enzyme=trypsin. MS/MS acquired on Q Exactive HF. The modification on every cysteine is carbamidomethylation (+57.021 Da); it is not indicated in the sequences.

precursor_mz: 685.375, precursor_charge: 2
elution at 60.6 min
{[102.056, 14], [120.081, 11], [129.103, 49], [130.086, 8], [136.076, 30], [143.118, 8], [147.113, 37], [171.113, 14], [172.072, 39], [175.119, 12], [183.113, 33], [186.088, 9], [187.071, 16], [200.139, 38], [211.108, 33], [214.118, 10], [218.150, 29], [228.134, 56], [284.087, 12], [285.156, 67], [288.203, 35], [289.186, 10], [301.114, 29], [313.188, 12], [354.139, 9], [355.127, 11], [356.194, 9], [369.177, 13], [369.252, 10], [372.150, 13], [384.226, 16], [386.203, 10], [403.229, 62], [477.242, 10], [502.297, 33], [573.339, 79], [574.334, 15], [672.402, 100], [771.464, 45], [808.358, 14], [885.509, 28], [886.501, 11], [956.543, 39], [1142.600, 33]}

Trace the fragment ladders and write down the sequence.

Precursor record: m/z 685.375 | charge 2+ | neutral mass 1368.735 Da.

Stepping through the y ions from the C-terminus, beginning from water plus a proton (19.018):
y1 147.113: +128.095 = K
y2 218.150: +71.037 = A
y3 289.186: +71.036 = A
y4 403.229: +114.043 = N
y5 502.297: +99.068 = V
y6 573.339: +71.042 = A
y7 672.402: +99.063 = V
y8 771.464: +99.062 = V
y9 885.509: +114.045 = N
y10 956.543: +71.034 = A
y12 1142.600: +186.057 = a gap, perhaps A + D, or E + G
The gap from the last y ion to the whole peptide (MH+) is 227.14, which corresponds to a gap, perhaps A + R, or L/I + N, or Q + V

b series, N-terminal end first, starting from the mass of a proton (1.007):
b2 228.134: +227.127 = a gap, perhaps A + R, or L/I + N, or Q + V
b3 285.156: +57.022 = G

Across the two ladders, b 285.156 to the complement of y 956.543: 129.05 = E

So far the sequence reads (227.127 Da)GEANVVAVNAAK, with masses in place of the unread parts.

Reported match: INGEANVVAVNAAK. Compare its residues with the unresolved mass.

IN accounts for the 227.127 gap (calc. 227.127).
Whole peptide: calculated 1368.736 Da, measured 1368.735.

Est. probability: 0.99
Peak labels: 102.06 (imm(E)); 129.10 (y1-H2O); 130.09 (y1-NH3); 143.12 (internal-VA-CO); 147.11 (y1); 171.11 (internal-VA); 172.07 (internal-NG); 186.09 (internal-AN); 187.07 (internal-GE); 200.14 (a2); 211.11 (b2-NH3); 214.12 (internal-NV); 218.15 (y2); 228.13 (b2); 285.16 (b3); 289.19 (y3); 301.11 (internal-NGE); 313.19 (internal-NVV); 356.19 (internal-AVNA); 372.15 (internal-NGEA); 384.23 (internal-ANVV); 386.20 (y4-NH3); 403.23 (y4); 502.30 (y5); 573.34 (y6); 672.40 (y7); 771.46 (y8); 885.51 (y9); 956.54 (y10); 1142.60 (y12)